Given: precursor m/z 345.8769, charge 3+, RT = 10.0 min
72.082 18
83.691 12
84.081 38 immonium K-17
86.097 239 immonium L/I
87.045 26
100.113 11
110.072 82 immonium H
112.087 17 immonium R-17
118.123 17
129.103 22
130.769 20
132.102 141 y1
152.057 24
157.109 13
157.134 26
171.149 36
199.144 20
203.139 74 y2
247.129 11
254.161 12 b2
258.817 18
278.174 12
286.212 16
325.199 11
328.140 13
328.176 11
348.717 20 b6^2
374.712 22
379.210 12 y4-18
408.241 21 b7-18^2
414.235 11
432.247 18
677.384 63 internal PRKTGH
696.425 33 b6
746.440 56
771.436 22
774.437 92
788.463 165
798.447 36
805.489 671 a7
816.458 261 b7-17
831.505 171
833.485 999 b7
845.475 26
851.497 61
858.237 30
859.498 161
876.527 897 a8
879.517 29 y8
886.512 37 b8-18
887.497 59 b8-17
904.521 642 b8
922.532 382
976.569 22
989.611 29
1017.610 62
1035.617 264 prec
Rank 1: RPRKTGHAL, confident
Mods: none; Chemical formula: C44H78N18O11; Explained intensity: 73%; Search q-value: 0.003; Precursor neutral mass: 1034.609 Da

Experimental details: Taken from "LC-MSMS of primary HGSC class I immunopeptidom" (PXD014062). organism=Homo sapiens. The sample: material: ovarian tumor tissue; clinical group: high-grade serous ovarian carcinoma; extract: MHC class I immunoprecipitated peptides (W6/32). Proteolytic digestion was not part of the sample preparation. Which instrument? Q Exactive HF.